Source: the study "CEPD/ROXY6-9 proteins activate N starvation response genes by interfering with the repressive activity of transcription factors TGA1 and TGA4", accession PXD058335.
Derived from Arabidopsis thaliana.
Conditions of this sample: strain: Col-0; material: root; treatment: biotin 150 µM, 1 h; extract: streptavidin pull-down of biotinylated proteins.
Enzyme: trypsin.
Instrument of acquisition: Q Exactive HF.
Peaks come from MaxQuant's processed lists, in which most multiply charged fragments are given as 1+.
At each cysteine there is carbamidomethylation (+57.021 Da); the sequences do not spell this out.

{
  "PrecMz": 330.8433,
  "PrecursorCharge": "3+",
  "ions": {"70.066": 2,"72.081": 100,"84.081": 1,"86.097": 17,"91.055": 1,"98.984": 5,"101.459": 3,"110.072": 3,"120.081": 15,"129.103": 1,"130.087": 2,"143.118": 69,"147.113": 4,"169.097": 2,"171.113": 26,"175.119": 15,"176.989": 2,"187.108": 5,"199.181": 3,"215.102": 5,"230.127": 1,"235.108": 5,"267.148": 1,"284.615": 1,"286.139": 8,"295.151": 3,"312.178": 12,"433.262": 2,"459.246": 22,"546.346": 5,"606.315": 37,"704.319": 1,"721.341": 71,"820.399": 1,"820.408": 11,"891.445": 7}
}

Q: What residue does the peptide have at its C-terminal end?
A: Arginine (R).

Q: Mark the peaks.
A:
| m/z | ion |
|---|---|
| 175.12 | y1 +R |
| 312.18 | y2 +H |
| 459.25 | y3 +F |
| 230.13 | y3²⁺ |
| 606.32 | y4 +F |
| 721.34 | y5 +D |
| 820.41 | y6 +V |
| 891.45 | y7 +A |
| 171.11 | b2 +VA |
| 295.15 | y2-NH3 |
| 704.32 | y5-NH3 |
| 143.12 | a2 |
| 187.11 | int(VD-CO) |
| 215.10 | int(VD) |
| 286.14 | int(AVD) |
| 72.08 | immonium V |
| 110.07 | immonium H |
| 120.08 | immonium F |

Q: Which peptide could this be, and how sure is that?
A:
- VAVDFFHR [99%]

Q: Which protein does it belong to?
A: Beta-glucosidase 21 (BGLU21, Q9C525), residues 88 to 95 (other genes whose proteins hold it: 7).

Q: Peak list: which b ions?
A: b2.